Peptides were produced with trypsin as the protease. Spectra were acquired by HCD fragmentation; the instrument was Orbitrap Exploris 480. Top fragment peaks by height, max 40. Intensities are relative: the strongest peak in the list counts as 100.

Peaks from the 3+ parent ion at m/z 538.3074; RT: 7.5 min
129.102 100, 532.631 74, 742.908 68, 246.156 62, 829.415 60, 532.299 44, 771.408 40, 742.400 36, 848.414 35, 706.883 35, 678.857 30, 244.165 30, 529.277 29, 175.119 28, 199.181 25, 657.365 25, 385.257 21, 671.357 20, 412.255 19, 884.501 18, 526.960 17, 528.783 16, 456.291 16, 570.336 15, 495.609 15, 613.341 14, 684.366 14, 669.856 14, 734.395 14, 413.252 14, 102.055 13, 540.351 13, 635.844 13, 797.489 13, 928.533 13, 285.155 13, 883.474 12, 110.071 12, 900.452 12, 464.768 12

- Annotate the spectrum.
  175.119 (y1 +R) | 385.257 (y3 +PI) | 456.291 (y4 +A) | 570.336 (y5 +N) | 657.365 (y6 +S) | 771.408 (y7 +N) | 884.501 (y8 +L) | 678.857 (y12++) | 742.908 (y13++ +K) | 495.609 (y13+++) | 129.102 (b2++ +KK) | 669.856 (y12-H2O++) | 734.395 (y13-NH3++) | 532.299 (precursor-H2O+++) | 532.631 (precursor-NH3+++) | 102.055 (E immonium)

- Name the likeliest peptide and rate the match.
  {"KKEQSKLNSNAPIR": 0.99}